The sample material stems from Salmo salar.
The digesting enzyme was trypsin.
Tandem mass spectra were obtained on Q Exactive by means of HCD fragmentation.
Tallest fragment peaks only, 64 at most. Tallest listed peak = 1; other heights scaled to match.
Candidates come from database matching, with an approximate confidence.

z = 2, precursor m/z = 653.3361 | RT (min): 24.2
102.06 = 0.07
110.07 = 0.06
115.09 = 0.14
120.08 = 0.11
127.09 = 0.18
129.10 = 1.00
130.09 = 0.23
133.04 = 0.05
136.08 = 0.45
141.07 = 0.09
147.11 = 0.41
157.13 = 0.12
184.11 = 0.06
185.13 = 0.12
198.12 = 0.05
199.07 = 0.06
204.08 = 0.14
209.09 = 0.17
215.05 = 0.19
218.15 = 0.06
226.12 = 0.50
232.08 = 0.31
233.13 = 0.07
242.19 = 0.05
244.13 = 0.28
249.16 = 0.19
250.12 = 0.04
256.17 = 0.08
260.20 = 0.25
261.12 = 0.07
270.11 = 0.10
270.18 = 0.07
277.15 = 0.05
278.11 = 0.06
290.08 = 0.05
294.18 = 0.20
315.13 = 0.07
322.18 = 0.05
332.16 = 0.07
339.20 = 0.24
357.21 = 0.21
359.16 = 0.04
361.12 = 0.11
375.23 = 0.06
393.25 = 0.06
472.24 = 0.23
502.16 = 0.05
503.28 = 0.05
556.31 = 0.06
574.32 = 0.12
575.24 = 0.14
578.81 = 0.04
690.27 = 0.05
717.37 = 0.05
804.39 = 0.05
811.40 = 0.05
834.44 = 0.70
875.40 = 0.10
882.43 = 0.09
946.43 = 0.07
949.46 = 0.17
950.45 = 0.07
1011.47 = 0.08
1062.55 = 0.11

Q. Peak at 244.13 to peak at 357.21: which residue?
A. Delta = 113.08; match: leucine or isoleucine (L/I) (residue mass 113.08).

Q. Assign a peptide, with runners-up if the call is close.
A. DKLDPYAQDLK
Reliability: high, 99%
Alternative assignments: -

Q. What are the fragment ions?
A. y1-H2O (129.10), y1-NH3 (130.09), imm(Y) (136.08), y1 (147.11), b2-H2O (226.12), int. PY-CO (233.13), y2-H2O (242.19), b2 (244.13), y2 (260.20), int. PY (261.12), int. AQD (315.13), int. PYA (332.16), b3-H2O (339.20), b3 (357.21), y3 (375.23), b4 (472.24), y4 (503.28), y5-H2O (556.31), y5 (574.32), y7 (834.44), y8 (949.46), y9 (1062.55)

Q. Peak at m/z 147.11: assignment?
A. The peak at m/z 147.11 is the ion y1, which here means the last residue (K), charge 1+.

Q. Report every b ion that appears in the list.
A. b2, b3 and b4.

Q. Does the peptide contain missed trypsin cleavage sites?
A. Missed after K2; count 1.

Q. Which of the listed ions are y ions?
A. y1, y2, y3, y4, y5, y7, y8 and y9.